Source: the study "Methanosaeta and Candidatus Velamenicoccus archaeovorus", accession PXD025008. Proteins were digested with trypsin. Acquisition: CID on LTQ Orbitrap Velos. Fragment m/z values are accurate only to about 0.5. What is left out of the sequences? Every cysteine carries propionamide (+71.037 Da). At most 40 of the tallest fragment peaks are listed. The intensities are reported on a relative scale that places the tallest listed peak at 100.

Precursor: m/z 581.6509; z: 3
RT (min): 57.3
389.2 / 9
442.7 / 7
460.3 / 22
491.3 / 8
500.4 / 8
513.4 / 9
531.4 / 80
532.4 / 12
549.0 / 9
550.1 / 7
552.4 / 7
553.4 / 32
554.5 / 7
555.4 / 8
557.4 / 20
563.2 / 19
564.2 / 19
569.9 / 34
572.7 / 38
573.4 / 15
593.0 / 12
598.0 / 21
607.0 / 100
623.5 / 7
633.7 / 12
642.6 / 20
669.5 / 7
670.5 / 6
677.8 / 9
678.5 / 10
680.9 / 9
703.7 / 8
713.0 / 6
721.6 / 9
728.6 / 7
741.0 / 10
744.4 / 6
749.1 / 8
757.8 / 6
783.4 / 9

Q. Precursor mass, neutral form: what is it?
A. A neutral mass of 1741.931 Da follows from (m/z − 1.00728) × 3.

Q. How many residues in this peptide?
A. Peptide length = 16 residues.

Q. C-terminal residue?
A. Residue: arginine (R).

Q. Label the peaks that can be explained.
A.
389.2,y3
442.7,b8(2+)
460.3,y4
491.3,b9-H2O(2+)
500.4,b9(2+)
513.4,y5-H2O
531.4,y5
532.4,y5 isotope
555.4,b5
557.4,b10(2+)
598.0,b11-H2O(2+)
607.0,b11(2+)
642.6,b12(2+)
677.8,b13(2+)
744.4,y7
783.4,b7

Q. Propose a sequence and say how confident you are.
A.
1. LRVDADLTDNVAATIR (0.99)

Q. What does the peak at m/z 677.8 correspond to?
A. Ion: b13(2+). m/z: 677.8. Corresponds to the first 13 residues (LRVDADLTDNVAA), charge 2+.

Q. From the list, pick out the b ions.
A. b5, b7, b8, b9, b10, b11, b12 and b13.

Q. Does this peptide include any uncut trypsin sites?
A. 1, namely after R2.

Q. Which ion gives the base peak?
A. The annotation at m/z 607.0 is b11(2+), which stands for the first 11 residues (LRVDADLTDNV), charge 2+.